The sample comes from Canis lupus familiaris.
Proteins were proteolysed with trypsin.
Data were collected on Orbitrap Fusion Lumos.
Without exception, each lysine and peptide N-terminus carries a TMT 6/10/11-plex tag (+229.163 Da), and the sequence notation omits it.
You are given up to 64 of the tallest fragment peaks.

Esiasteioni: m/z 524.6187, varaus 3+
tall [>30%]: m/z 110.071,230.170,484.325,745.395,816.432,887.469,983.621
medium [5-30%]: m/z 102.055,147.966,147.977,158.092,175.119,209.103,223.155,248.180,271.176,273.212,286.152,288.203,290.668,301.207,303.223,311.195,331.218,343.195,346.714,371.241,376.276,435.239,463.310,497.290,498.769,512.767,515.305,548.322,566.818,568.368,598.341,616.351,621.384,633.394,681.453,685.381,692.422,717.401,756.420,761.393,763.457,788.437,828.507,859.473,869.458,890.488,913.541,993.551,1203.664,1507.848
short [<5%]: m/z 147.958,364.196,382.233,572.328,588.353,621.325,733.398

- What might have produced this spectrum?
  TPSTEAAHIM(ox)LR (0.99)

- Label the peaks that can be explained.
  175.119 y1 +R; 288.203 y2 +L; 435.239 y3 +M(ox); 548.322 y4 +I; 685.381 y5 +H; 343.195 y5^2+; 756.420 y6 +A; 621.325 y11^2+; 331.218 b1 +T; 515.305 b3 +PS; 616.351 b4 +T; 745.395 b5 +E; 816.432 b6 +A; 887.469 b7 +A; 512.767 b8^2+ +H; 158.092 y1-17; 271.176 y2-17; 371.241 y3-64; 484.325 y4-64; 621.384 y5-64; 311.195 y5-64^2+; 692.422 y6-64; 763.457 y7-64; 993.551 y9-64; 497.290 b3-18; 598.341 b4-18; 869.458 b7-18; 303.223 a1; 588.353 a4; 717.401 a5; 788.437 a6; 859.473 a7; 209.103 int. AH; 102.055 immonium E; 110.071 immonium H; 230.170 whole tag

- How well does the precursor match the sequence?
  By calculation the m/z is 524.6186, which means an error of +0.2 ppm.

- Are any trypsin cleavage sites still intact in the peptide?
  The peptide contains none.

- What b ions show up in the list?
  b1, b3, b4, b5, b6, b7 and b8.